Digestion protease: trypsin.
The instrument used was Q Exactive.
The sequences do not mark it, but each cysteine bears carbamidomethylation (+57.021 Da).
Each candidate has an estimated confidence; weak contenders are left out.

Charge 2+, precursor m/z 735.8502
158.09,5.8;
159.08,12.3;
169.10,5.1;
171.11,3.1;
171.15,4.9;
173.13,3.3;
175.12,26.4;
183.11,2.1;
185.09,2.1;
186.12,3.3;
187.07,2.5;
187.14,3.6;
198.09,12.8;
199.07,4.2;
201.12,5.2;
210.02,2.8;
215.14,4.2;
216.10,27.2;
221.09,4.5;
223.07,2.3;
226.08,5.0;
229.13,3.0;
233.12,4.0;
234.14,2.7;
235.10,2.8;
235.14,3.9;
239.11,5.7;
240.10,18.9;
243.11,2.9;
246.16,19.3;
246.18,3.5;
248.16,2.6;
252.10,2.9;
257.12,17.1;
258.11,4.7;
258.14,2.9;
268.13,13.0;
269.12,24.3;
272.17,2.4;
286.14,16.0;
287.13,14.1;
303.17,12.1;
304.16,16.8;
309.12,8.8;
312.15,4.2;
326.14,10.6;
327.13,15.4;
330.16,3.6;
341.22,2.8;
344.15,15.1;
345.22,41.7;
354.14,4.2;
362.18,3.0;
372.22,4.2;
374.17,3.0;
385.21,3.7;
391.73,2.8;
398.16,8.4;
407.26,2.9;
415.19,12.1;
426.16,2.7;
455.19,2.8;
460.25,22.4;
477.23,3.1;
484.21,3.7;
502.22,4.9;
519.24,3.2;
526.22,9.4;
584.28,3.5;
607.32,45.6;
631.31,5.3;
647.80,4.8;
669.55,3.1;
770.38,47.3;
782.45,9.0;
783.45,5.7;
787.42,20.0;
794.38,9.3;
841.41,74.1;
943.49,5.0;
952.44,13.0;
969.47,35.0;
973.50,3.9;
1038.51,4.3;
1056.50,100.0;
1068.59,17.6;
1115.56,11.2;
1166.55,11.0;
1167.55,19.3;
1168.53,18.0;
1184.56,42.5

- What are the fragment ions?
  175.12 is y1 +R, 246.16 is y2 +A, 345.22 is y3 +V, 460.25 is y4 +D, 607.32 is y5 +F, 770.38 is y6 +Y, 841.41 is y7 +A, 969.47 is y8 +Q, 1056.50 is y9 +S, 1184.56 is y10 +Q, 159.08 is b2 +AS, 287.13 is b3 +Q, 415.19 is b4 +Q, 502.22 is b5 +S, 158.09 is y1-NH3, 229.13 is y2-NH3, 952.44 is y8-NH3, 1166.55 is y10-H2O, 647.80 is y11-H2O++, 269.12 is b3-H2O, 398.16 is b4-NH3, 484.21 is b5-H2O, 171.11 is internal-VA, 198.09 is internal-SQ-H2O, 216.10 is internal-SQ, 235.10 is internal-AY, 257.12 is internal-QQ, 286.14 is internal-DVA, 326.14 is internal-SQQ-H2O, 344.15 is internal-SQQ, 426.16 is internal-YFD

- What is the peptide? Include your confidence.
    ASQQSQAYFDVAR (99%)

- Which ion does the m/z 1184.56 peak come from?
  Assignment for m/z 1184.56: y10, i.e. the last 10 residues (QSQAYFDVAR), charge 1+.

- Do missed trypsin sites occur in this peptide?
  No missed cleavages.

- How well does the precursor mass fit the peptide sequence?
  The calculated m/z is 735.8522, so the error is -2.8 ppm.